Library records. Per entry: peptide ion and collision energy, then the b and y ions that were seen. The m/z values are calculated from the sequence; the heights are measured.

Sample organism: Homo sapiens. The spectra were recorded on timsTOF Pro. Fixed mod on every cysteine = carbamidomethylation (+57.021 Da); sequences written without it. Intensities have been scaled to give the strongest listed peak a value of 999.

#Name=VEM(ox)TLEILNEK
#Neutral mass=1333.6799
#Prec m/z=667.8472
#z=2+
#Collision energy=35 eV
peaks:
229.118 | 820 [b2]
390.198 | 999 [y3]
503.282 | 551 [y4]
616.366 | 634 [y5]
745.409 | 730 [y6]
858.493 | 358 [y7]
959.541 | 558 [y8]
1106.576 | 344 [y9]
END

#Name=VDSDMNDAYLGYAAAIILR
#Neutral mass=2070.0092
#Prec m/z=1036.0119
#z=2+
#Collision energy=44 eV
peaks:
401.287 | 999 [y3]
514.371 | 591 [y4]
548.202 | 469 [b5]
656.445 | 269 [y6]
662.245 | 782 [b6]
727.482 | 652 [y7]
848.309 | 443 [b8]
947.567 | 886 [y9]
1060.651 | 851 [y10]
1124.456 | 617 [b10]
1181.478 | 209 [b11]
1223.715 | 756 [y11]
END

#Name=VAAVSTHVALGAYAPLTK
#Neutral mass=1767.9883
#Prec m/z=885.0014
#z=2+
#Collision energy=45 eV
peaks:
341.218 | 773 [b4]
458.297 | 895 [y4]
529.334 | 999 [y5]
666.357 | 625 [b7]
692.398 | 504 [y6]
763.435 | 634 [y7]
765.425 | 591 [b8]
820.456 | 417 [y8]
836.462 | 504 [b9]
1004.578 | 582 [y10]
1006.568 | 547 [b11]
1103.646 | 87 [y11]
1311.706 | 235 [b14]
END

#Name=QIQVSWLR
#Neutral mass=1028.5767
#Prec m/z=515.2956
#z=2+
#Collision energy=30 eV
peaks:
242.150 | 593 [b2]
288.203 | 205 [y2]
370.208 | 225 [b3]
474.282 | 330 [y3]
556.309 | 189 [b5]
561.314 | 999 [y4]
660.383 | 831 [y5]
788.441 | 629 [y6]
901.525 | 113 [y7]
END

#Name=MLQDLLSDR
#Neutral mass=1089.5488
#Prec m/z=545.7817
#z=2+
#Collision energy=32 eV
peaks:
245.132 | 352 [b2]
290.146 | 344 [y2]
377.178 | 464 [y3]
488.217 | 538 [b4]
490.262 | 445 [y4]
603.346 | 426 [y5]
718.373 | 900 [y6]
846.432 | 999 [y7]
959.516 | 130 [y8]
END

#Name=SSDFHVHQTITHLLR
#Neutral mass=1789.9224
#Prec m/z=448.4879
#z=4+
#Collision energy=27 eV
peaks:
401.287 | 999 [y3]
538.346 | 955 [y4]
639.394 | 929 [y5]
677.889 | 570 [y11^2]
752.478 | 254 [y6]
810.353 | 324 [b7]
853.525 | 701 [y7]
938.411 | 403 [b8]
981.584 | 587 [y8]
1118.643 | 315 [y9]
END

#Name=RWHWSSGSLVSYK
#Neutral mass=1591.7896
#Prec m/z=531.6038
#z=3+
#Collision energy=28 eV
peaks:
310.176 | 397 [y2]
333.667 | 477 [b4^2]
377.183 | 504 [b5^2]
397.208 | 504 [y3]
449.209 | 450 [b7^2]
480.247 | 999 [b3]
492.725 | 437 [b8^2]
496.277 | 303 [y4]
549.267 | 999 [b9^2]
557.282 | 326 [y10^2]
598.802 | 419 [b10^2]
609.361 | 656 [y5]
642.318 | 375 [b11^2]
666.326 | 468 [b4]
696.393 | 272 [y6]
753.358 | 178 [b5]
753.414 | 424 [y7]
840.446 | 549 [y8]
897.411 | 205 [b7]
927.478 | 464 [y9]
984.443 | 518 [b8]
1097.528 | 357 [b9]
1113.557 | 205 [y10]
1196.596 | 388 [b10]
END

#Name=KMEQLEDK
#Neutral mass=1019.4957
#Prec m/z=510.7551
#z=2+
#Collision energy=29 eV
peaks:
389.185 | 679 [b3]
391.182 | 999 [y3]
517.244 | 711 [b4]
632.325 | 735 [y5]
761.368 | 863 [y6]
874.398 | 200 [b7]
892.408 | 416 [y7]
END

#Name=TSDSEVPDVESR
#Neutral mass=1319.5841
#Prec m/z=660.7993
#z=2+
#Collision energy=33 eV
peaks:
262.151 | 747 [y2]
304.114 | 999 [b3]
391.146 | 762 [b4]
520.189 | 648 [b5]
605.289 | 762 [y5]
619.257 | 359 [b6]
702.342 | 762 [y6]
801.410 | 640 [y7]
930.453 | 267 [y8]
1017.485 | 816 [y9]
END

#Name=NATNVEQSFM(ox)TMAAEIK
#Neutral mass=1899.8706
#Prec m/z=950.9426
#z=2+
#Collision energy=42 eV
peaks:
260.197 | 999 [y2]
389.239 | 630 [y3]
401.178 | 603 [b4]
460.277 | 885 [y4]
500.246 | 771 [b5]
531.314 | 738 [y5]
629.289 | 778 [b6]
662.354 | 483 [y6]
757.348 | 925 [b7]
763.402 | 282 [y7]
844.380 | 329 [b8]
910.437 | 329 [y8]
991.448 | 550 [b9]
1057.506 | 469 [y9]
1144.538 | 409 [y10]
1272.596 | 362 [y11]
1401.639 | 751 [y12]
END

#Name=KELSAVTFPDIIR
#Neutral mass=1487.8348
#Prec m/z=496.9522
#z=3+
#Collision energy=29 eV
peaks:
401.287 | 535 [y3]
458.261 | 379 [b4]
516.298 | 260 [y9^2]
516.314 | 268 [y4]
529.298 | 352 [b5]
613.367 | 999 [y5]
616.356 | 156 [y11^2]
628.366 | 188 [b6]
680.877 | 24 [y12^2]
729.414 | 395 [b7]
760.435 | 297 [y6]
861.483 | 360 [y7]
END

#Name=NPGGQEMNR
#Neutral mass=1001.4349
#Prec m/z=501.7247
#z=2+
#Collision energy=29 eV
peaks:
289.162 | 311 [y2]
420.202 | 479 [y3]
549.245 | 668 [y4]
677.304 | 377 [y5]
734.325 | 469 [y6]
791.346 | 999 [y7]
END